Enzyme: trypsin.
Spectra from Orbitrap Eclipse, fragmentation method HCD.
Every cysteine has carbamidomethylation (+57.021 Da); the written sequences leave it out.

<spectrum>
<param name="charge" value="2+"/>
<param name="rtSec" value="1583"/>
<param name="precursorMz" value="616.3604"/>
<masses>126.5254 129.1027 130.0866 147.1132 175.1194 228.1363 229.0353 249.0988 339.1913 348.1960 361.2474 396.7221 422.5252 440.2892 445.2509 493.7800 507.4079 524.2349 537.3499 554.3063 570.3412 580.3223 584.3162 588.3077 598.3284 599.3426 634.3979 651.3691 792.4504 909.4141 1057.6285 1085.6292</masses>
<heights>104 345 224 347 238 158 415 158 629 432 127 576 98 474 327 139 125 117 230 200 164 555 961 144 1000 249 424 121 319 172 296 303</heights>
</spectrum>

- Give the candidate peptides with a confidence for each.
  RAAPTTPPPPVK - confident

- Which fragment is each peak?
  147.1132 y1; 440.2892 y4; 537.3499 y5; 634.3979 y6; 598.3284 b6; 348.1960 b7(2+); 792.4504 b8; 396.7221 b8(2+); 445.2509 b9(2+); 493.7800 b10(2+); 1085.6292 b11; 129.1027 y1-H2O; 130.0866 y1-NH3; 1057.6285 y11-H2O; 580.3223 b6-H2O; 339.1913 b7-H2O(2+); 570.3412 a6

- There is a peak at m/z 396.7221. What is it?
  m/z 396.7221 = b8(2+); the first 8 residues (RAAPTTPP), charge 2+.

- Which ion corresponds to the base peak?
  The peak at m/z 598.3284 is the ion b6, which here means the first 6 residues (RAAPTT), charge 1+.